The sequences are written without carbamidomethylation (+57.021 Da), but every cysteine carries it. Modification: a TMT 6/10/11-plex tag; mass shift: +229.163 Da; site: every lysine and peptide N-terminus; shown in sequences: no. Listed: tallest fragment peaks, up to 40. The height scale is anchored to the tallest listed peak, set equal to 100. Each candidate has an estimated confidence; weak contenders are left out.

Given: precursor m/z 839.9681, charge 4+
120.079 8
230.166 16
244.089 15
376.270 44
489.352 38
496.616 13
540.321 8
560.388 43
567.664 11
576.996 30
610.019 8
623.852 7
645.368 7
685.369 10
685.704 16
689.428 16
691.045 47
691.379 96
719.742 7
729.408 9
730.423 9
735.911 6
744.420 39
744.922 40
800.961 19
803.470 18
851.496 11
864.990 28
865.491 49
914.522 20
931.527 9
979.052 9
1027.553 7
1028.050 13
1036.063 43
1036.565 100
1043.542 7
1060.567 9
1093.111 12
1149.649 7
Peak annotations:
- y1 +K, 376.27
- y2 +L, 489.35
- y3 +A, 560.39
- y4 +E, 689.43
- y5 +N, 803.47
- y6 +Q, 931.53
- y7 +E, 1060.57
- b7++, 623.85
- b9++ +LQ, 744.42
- b9+++, 496.62
- b10++ +I, 800.96
- b11++ +Q, 864.99
- b11+++, 577.00
- b12++ +V, 914.52
- b12+++, 610.02
- b14++ +QD, 1036.06
- b14+++, 691.05
- y7-NH3, 1043.54
- b9-NH3++, 735.91
- b14-NH3++, 1027.55
- int. QD, 244.09
- int. ASKE, 645.37
- tag ion, 230.17
- b14+++ M+1, 691.38
- b9++ M+1, 744.92
- b11++ M+1, 865.49
- b14-NH3++ M+1, 1028.05
- b14++ M+1, 1036.57
Candidates, best first: {"RASKEESLQIQVQDILEQNEALK": "99%"}
Formula: C137[13C]12H253N36[15N]3O47; Calculated monoisotopic mass: 3355.8920 Da; Precursor error: -14.5 ppm; Matched intensity: 87%; Protein match: Kinectin (Ktn1, Q61595)

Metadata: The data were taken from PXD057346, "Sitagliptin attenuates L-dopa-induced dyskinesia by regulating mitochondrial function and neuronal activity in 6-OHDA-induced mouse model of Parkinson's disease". The sample was taken from Mus musculus. The study tests whether sitagliptin, an antidiabetic drug, reduces L-dopa-induced dyskinesia in a mouse model of Parkinson's disease made by unilateral 6-OHDA lesion. Lesioned mice received L-dopa with vehicle or with sitagliptin for 11 days, and striatal proteomes were compared by TMT 11-plex labelling with high-pH fractionation. Experimental condition: run type: fraction series; material: striatum; mixed conditions: vehicle + L-dopa and sitagliptin + L-dopa; fraction: fraction 01. The peptides come from proteins digested with trypsin. Instrument: Orbitrap Exploris 240; fragmentation: HCD.